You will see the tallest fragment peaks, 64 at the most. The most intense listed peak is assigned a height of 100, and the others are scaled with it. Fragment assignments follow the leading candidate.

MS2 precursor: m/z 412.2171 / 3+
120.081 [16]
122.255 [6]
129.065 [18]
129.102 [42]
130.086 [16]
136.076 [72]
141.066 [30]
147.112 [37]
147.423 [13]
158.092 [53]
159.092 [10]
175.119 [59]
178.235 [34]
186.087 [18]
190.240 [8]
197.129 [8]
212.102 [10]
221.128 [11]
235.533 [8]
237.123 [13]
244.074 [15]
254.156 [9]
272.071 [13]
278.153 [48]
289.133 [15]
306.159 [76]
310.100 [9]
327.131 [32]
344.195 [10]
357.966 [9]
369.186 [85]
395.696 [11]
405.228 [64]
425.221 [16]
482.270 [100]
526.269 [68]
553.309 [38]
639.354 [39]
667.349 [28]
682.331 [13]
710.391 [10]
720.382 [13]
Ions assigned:
ion	m/z
y1 +R	175.119
y2 +M	306.159
y3 +V	405.228
y5 +NY	682.331
b2 +RP	254.156
b3 +D	369.186
b4 +L	482.270
b5 +A	553.309
b6 +N	667.349
y1-NH3	158.092
y2-NH3	289.133
y7-NH3^2	425.221
a6	639.354
AN internal	186.087
immonium Y	136.076
Potential peptides:
#1 RPDLANYVMR (prob. 0.99)
Calculated mass: 1233.6288 Da | Bonds covered: 8 of 9 | Observed mass: 1233.629 Da | Stretches of unproven order: R1-P2

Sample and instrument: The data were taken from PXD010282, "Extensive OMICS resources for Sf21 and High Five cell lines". Organisms in this study: Spodoptera frugiperda and Trichoplusia ni. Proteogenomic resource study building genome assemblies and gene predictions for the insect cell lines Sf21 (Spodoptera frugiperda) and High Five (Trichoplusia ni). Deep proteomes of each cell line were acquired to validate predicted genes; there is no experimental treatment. The sample: strain: High Five; material: cells; extract: tryptic peptides, high pH reversed-phase prefractionated; method: MaxQuant Andromeda peak list, HCD FTMS. The peptides result from digestion with trypsin. These are deconvoluted peaks, so an ion of higher charge, the precursor included, can appear at its 1+ m/z.